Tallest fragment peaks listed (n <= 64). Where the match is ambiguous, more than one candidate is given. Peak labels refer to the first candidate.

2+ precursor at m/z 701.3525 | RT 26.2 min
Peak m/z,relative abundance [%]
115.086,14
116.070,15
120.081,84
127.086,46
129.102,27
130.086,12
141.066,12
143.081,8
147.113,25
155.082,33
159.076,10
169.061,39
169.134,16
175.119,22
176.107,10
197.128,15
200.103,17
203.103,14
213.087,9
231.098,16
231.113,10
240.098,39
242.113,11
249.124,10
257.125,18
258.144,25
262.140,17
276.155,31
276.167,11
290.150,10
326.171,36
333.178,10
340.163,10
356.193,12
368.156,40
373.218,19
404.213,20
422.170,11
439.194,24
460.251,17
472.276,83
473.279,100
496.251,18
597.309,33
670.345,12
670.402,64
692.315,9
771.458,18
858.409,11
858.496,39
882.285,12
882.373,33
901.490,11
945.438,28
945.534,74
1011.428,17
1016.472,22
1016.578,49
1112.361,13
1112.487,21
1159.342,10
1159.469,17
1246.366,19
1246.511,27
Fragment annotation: a2 159.076, b2-H2O 169.061, y1 175.119, b3-H2O 240.098, y2 276.167, y3-NH3 356.193, b4-H2O 368.156, y3 373.218, b5-H2O 439.194, y4 460.251
Candidate sequences:
  [+42.0106]-SGAQASSTPLSPTR - probable, 90%
Mods: acetylation on the N-terminus | Formula: C57H96N18O23 | Explained intensity: 15% | Species: Homo sapiens | Order not shown by the fragments: S1-L10

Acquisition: The sample was obtained from Homo sapiens. Proteins were proteolysed with trypsin. The peptide ions were fragmented by HCD.